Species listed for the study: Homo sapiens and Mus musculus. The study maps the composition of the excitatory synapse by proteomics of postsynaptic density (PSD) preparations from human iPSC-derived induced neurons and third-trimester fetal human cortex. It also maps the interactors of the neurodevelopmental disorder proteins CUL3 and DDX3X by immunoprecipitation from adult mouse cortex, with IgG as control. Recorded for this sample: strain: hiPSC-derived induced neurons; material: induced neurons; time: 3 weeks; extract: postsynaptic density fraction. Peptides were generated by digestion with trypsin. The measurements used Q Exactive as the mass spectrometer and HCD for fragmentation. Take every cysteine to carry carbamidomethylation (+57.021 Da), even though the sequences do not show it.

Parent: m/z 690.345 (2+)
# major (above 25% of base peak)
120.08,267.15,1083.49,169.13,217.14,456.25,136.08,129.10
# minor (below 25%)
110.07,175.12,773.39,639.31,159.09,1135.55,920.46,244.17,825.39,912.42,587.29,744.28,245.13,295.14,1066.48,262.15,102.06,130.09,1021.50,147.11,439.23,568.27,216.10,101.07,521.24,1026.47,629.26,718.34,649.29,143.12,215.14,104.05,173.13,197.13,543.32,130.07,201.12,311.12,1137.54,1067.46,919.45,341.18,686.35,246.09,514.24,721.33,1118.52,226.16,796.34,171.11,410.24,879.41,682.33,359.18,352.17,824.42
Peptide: IMNTFSVMPS[Formyl]PK (90%)
Explained intensity: 41%; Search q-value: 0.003; Residues the ladder does not order: I1-M2, P9-S10
Matched peaks:
m/z 120.08: imm(F)
m/z 217.14: a2
m/z 456.25: y4
m/z 129.10: y1-H2O
m/z 773.39: y7
m/z 1135.55: y10
m/z 920.46: y8
m/z 244.17: y2
m/z 587.29: y5
m/z 245.13: b2
m/z 130.09: y1-NH3
m/z 147.11: y1
m/z 568.27: y10^2
m/z 104.05: imm(M)
m/z 341.18: y3-H2O
m/z 686.35: y6
m/z 226.16: y2-H2O
m/z 359.18: b3